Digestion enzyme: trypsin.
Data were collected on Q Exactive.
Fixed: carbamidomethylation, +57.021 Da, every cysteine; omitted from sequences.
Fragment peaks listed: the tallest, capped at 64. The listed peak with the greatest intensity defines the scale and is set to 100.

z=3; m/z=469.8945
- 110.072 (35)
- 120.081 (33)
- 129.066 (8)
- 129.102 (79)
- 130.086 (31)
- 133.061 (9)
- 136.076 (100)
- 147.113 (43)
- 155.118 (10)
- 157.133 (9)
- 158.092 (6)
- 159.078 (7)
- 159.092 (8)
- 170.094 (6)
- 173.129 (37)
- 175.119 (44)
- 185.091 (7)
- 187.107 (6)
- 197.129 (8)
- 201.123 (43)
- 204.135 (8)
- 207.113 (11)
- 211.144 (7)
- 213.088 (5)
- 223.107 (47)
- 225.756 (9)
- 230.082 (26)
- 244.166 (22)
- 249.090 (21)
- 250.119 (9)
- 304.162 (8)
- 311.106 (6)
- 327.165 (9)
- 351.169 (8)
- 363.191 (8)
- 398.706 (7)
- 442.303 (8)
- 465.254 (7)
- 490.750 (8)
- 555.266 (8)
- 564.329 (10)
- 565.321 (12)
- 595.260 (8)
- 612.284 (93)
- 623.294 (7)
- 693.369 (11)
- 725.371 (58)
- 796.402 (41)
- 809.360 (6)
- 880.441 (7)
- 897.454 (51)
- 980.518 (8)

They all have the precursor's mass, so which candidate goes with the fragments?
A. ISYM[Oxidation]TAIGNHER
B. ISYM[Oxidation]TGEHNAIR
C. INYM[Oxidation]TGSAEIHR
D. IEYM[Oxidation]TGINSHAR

A. Matched b and y ions stand at 9 for A, 5 for B, 1 for C and 1 for D.

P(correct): 0.99
Fragment assignments: y1 at 175.119 | y2 at 304.162 | y4 at 555.266 | y5 at 612.284 | y6 at 725.371 | y6++ at 363.191 | y7++ at 398.706 | y8 at 897.454 | b2 at 201.123 | y1-NH3 at 158.092 | y5-NH3 at 595.260 | a2 at 173.129 | int. M[Oxidation]T at 249.090 | int. YM[Oxidation] at 311.106 | imm(H) at 110.072 | imm(Y) at 136.076